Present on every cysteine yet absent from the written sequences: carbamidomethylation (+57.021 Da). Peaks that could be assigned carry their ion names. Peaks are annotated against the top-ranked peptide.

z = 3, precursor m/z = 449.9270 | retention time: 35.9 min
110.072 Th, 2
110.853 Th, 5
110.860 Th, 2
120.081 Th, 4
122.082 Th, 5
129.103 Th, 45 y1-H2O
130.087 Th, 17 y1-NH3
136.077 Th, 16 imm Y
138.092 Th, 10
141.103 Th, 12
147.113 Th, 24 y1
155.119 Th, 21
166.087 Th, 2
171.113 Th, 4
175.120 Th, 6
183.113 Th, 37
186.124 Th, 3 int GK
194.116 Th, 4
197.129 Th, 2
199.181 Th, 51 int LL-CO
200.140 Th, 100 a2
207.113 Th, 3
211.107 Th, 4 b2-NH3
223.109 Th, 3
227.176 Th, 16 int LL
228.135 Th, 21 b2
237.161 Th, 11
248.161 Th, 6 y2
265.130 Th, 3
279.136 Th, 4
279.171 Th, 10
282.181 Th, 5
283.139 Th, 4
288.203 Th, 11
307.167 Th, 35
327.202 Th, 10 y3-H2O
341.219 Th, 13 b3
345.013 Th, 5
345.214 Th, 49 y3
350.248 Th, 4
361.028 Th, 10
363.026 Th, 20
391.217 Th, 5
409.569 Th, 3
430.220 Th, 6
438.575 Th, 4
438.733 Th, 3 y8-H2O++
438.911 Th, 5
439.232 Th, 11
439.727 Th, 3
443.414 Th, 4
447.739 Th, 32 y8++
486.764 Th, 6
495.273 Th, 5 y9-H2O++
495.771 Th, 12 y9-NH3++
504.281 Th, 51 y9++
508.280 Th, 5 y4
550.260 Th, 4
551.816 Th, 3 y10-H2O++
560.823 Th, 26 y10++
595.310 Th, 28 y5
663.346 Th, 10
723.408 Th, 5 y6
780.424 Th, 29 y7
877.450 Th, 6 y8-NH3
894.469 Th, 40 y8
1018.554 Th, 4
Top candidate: NLLLNGKSYPTK - secure
Monoisotopic mass: 1346.7558 Da
Precursor mass error: +2.5 ppm
Share of listed intensity explained: 67%
Cleavages seen: 10 of 11
Species: Homo sapiens
Residues the ladder does not order: N1-L2

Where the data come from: The sample was taken from Homo sapiens. Protease for the digest: trypsin. How were the ions fragmented? By HCD.